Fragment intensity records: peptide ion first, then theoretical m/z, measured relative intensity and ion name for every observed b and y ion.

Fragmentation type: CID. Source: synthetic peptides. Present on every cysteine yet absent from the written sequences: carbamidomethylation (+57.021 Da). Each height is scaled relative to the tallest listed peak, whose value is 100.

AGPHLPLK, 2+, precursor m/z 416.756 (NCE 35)
129.066 9 b2
147.113 12 y1
235.670 4 y4++
260.197 3 y2
287.161 2 b6++
304.200 7 y5++
343.703 3 b7++
352.726 100 y6++
357.250 24 y3
363.178 9 b4
381.237 39 y7++
470.334 16 y4
476.262 26 b5
573.314 4 b6
607.393 9 y5
686.398 45 b7
704.445 10 y6

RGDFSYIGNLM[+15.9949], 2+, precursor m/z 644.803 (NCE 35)
279.137 27 y2
329.157 2 b3
393.180 6 y3
450.202 50 y4
476.225 8 b4
505.738 5 b9++
562.280 28 b10++
563.257 56 b5
726.349 49 y6
813.381 5 y7
839.405 100 b7
896.426 12 b8
960.450 1 y8
1010.469 33 b9
1123.553 50 b10

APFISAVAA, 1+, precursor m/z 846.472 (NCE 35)
316.166 1 b3
429.250 6 b4
516.282 9 b5
531.314 2 y6
587.319 22 b6
686.387 100 b7
757.424 78 b8

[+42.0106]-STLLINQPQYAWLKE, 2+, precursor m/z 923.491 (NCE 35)
276.155 15 y2
344.182 22 b3
389.239 22 y3
457.266 47 b4
469.243 1 y7++
570.350 38 b5
575.319 46 y4
646.356 34 y5
684.393 4 b6
695.362 2 y11++
751.904 5 y12++
808.446 3 y13++
809.419 20 y6
812.451 52 b7
849.964 8 b14++
858.970 3 y14++
937.478 1 y7
1034.531 100 y8
1037.563 4 b9
1162.589 21 y9
1200.626 32 b10
1271.663 44 b11
1276.632 37 y10
1389.716 14 y11
1457.742 26 b12
1502.800 3 y12
1570.826 36 b13

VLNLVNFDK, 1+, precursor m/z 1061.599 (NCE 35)
327.203 19 b3
409.208 16 y3
440.287 22 b4
523.251 100 y4
539.355 32 b5
622.320 60 y5
653.398 31 b6
735.404 31 y6
800.466 44 b7
849.446 75 y7
915.493 44 b8
962.531 21 y8